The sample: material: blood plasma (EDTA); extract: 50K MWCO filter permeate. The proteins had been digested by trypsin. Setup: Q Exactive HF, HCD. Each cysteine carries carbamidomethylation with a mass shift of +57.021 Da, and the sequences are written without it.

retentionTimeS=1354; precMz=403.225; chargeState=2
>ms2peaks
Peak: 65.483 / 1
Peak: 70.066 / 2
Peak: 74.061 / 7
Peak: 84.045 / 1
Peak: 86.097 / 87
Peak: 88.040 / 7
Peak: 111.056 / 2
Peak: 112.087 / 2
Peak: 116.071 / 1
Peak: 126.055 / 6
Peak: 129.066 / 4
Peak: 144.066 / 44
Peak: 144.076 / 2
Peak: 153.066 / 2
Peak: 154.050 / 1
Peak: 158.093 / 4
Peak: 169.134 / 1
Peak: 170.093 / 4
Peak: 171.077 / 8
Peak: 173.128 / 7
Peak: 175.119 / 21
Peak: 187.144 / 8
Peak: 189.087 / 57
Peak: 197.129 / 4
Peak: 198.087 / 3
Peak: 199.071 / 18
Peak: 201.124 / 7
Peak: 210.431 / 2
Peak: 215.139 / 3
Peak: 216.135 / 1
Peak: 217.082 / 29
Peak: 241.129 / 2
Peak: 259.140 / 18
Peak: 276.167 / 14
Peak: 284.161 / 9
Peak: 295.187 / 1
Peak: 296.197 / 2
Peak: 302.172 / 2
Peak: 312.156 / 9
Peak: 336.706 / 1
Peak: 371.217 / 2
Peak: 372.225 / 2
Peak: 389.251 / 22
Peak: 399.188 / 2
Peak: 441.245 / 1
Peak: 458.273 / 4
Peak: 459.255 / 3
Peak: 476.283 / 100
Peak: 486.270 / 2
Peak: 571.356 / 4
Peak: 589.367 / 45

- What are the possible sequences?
  DTLSITR
How sure: high

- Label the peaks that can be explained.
  74.061 immonium T, 86.097 immonium L/I, 88.040 a1+, 112.087 immonium R-NH3, 158.093 y1-NH3+, 173.128 LS-CO internal, 175.119 y1+, 187.144 TL-CO internal, 189.087 a2+, 197.129 TL-H2O internal, 199.071 b2-H2O+, 201.124 LS internal, 215.139 TL internal, 217.082 b2+, 259.140 y2-NH3+, 276.167 y2+, 295.187 y5++, 302.172 a3+, 312.156 b3-H2O+, 336.706 y6-H2O++, 372.225 y3-NH3+, 389.251 y3+, 399.188 b4-H2O+, 458.273 y4-H2O+, 459.255 y4-NH3+, 476.283 y4+, 571.356 y5-H2O+, 589.367 y5+